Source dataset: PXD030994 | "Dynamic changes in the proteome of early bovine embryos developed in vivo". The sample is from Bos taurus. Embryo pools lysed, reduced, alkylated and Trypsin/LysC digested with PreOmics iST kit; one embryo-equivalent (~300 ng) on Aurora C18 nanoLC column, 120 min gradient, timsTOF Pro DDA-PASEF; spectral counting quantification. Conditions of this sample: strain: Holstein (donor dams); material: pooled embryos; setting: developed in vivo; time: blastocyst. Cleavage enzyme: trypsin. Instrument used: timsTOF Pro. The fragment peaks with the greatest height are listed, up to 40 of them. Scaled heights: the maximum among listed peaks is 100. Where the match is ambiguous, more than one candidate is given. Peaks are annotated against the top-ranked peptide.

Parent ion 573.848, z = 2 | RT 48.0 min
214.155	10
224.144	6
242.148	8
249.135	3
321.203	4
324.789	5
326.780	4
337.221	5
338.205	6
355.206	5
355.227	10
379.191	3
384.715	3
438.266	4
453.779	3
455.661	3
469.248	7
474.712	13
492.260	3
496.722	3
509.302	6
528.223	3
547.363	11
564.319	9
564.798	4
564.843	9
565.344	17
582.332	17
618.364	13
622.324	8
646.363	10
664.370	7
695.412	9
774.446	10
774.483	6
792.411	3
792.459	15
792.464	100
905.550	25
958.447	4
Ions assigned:
- a2, 214.155
- b2, 242.148
- b3-H2O, 337.221
- b3-NH3, 338.205
- y3, 355.206
- b3, 355.227
- int PLLN, 438.266
- y4, 469.248
- int PLLNA, 509.302
- prec-H2O(2+), 564.843
- y5, 582.332
- int PLLNAH, 646.363
- y6, 695.412
- b7-H2O, 774.483
- y7, 792.464
- y8, 905.550
Best match: QLLPLLNAHK
Probability: 0.99
PTMs: none
Calculated mass: 1145.6921 Da
Intensity explained: 60%
Cleavages seen: 6 of 9
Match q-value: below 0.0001
Protein match: Tartrate-resistant acid phosphatase type 5 (ACP5, E1B8A0)
Residues: 229-238
Order not shown by the fragments: Q1-L2, A8-K10